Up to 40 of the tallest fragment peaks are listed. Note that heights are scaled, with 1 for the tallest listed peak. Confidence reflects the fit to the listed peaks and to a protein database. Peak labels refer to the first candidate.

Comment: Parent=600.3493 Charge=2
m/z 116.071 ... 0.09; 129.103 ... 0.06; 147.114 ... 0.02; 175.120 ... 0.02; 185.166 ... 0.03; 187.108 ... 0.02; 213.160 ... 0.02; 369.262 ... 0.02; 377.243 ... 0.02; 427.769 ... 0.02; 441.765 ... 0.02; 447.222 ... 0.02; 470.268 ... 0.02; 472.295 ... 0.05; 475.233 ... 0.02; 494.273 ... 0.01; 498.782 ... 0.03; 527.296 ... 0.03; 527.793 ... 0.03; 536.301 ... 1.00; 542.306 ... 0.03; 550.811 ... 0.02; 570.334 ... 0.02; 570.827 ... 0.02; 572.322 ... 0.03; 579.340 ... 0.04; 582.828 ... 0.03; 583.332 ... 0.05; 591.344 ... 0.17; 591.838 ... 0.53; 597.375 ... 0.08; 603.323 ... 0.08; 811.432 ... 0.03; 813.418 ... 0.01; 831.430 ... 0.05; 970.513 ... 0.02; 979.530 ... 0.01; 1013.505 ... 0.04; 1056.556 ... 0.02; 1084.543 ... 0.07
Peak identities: y(1) 147.114, y(4) 447.222, y(5) 603.323, y(7) 831.430, y(8)^2 494.273, y(9)^2 550.811, b(2) 213.160, b(3) 369.262, b(5) 597.375, b(6)^2 377.243, b(7)^2 441.765, b(8)^2 498.782, b(9)^2 527.296, y(1)-H2O 129.103, y(2)-NH3 187.108, y(7)-H2O 813.418, y(8)-NH3 970.513, y(9)-NH3^2 542.306, b(8)-NH3 979.530, a(2) 185.166, prec-H2O^2 591.344, prec-NH3^2 591.838, b(9)^2 iso1 527.793
Candidate: VLRIDRENGK
How sure: 99%
Modifications: none
Calculated monoisotopic mass: 1198.6782 Da
Intensity explained: 46%
Measured neutral mass: 1198.684 Da
Residues the ladder does not order: I4-D5

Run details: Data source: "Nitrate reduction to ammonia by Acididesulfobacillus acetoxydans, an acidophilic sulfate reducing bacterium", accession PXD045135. Source organism: Acididesulfobacillus acetoxydans. The sample: strain: DSM 29876; material: cells; medium: anoxic basal medium with glycerol and yeast extract; time: mid-exponential phase; treatment: sulfate as electron acceptor (20 mM sulfate). Protein cleavage by trypsin. Instrument used: Orbitrap Exploris 480. Fragmentation used: HCD.